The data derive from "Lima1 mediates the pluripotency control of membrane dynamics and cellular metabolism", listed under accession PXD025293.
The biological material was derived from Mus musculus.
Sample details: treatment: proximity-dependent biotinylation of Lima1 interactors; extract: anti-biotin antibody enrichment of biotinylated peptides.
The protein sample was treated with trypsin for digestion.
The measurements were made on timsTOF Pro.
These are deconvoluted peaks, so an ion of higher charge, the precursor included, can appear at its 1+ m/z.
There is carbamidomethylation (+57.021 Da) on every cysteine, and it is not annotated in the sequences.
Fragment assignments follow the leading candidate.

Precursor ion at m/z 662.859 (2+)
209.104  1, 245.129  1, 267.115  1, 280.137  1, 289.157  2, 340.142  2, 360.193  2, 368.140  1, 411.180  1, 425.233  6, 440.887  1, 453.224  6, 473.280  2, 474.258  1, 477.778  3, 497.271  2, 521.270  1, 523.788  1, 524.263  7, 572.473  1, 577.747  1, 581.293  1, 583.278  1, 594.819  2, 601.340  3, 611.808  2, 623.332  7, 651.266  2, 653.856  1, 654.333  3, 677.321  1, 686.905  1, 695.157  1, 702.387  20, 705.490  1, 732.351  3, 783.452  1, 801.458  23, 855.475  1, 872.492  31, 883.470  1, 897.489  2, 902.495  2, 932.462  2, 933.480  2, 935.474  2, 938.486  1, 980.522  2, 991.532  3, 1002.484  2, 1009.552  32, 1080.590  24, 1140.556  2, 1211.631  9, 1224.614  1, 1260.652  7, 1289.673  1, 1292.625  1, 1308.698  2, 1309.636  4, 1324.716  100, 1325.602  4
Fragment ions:
mz,ion
209.104,int. AH
245.129,b2+
280.137,int. AHA
289.157,y2+
340.142,int. MAH
360.193,y3+
411.180,int. MAHA
425.233,a4+
453.224,b4+
473.280,y4+
474.258,b9-H2O++
524.263,b5+
601.340,y5+
623.332,b6+
653.856,parent-H2O++
702.387,y6+
783.452,y7-H2O+
801.458,y7+
855.475,y8-NH3+
872.492,y8+
991.532,y9-H2O+
1009.552,y9+
1080.590,y10+
1211.631,y11+
1324.716,parent+
Rank 1: LMAHAVTQLANR
Match confidence: 0.99
PTMs: none | Elemental formula: C56H97N19O16S | Backbone bonds with an ion: 10 of 11 | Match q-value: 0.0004 | Precursor neutral mass: 1323.703 Da